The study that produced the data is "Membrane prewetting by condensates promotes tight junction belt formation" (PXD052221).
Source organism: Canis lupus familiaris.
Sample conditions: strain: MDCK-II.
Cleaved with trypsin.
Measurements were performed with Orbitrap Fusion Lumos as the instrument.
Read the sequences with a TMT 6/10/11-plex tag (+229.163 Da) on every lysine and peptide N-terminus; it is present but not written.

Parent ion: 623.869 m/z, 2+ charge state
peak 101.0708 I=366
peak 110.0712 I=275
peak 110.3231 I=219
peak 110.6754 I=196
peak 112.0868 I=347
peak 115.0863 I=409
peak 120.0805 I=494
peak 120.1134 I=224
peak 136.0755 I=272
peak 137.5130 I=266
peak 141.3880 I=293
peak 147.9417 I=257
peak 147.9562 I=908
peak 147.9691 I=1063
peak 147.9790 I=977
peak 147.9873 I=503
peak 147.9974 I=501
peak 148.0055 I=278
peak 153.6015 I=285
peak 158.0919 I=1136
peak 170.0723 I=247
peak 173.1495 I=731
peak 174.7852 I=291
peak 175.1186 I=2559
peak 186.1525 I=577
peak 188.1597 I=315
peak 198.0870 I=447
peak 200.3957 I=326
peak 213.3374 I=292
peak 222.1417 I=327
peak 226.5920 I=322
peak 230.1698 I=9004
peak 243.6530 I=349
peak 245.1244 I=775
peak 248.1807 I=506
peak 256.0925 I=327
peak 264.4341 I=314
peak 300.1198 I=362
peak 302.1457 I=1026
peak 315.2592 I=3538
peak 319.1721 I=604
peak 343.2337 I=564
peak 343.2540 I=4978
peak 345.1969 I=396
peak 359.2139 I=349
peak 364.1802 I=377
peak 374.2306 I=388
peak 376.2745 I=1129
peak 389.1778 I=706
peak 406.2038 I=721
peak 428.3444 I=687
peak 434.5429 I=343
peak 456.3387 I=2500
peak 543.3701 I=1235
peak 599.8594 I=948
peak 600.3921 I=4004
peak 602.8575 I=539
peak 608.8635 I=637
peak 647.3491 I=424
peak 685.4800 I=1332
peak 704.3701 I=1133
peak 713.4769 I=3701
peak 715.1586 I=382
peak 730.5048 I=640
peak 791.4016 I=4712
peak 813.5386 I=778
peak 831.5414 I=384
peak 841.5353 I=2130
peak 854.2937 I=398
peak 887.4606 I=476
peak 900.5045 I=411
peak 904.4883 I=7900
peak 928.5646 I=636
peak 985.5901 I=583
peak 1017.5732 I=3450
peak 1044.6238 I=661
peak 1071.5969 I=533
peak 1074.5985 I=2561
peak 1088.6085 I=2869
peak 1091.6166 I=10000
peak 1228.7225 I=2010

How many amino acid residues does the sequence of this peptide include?
A total of 10 residues.

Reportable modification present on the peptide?
No modifications to list.

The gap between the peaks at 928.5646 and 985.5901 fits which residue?
The observed gap, 57.0255, agrees with the residue mass of glycine (G), 57.0215.

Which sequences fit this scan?
LLSGLQSGSR
Confidence: near certain, 99%

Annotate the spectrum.
230.17 tag ion, 904.49 y9, 343.25 b1, 791.40 y8, 600.39 b4, 713.48 b5, 315.26 a1, 175.12 y1, 456.34 b2, 841.54 b6, 685.48 a5, 543.37 b3, 158.09 y1-NH3, 704.37 y7, 302.15 y3-NH3, 813.54 a6, 245.12 y2-NH3, 406.20 y4, 389.18 y4-NH3, 428.34 a2, 928.56 b7, 319.17 y3, 985.59 b8, 887.46 y9-NH3, 647.35 y6, 101.07 immonium Q, 112.09 immonium R-NH3

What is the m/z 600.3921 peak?
m/z 600.3921: b4, the first 4 residues (LLSG), charge 1+.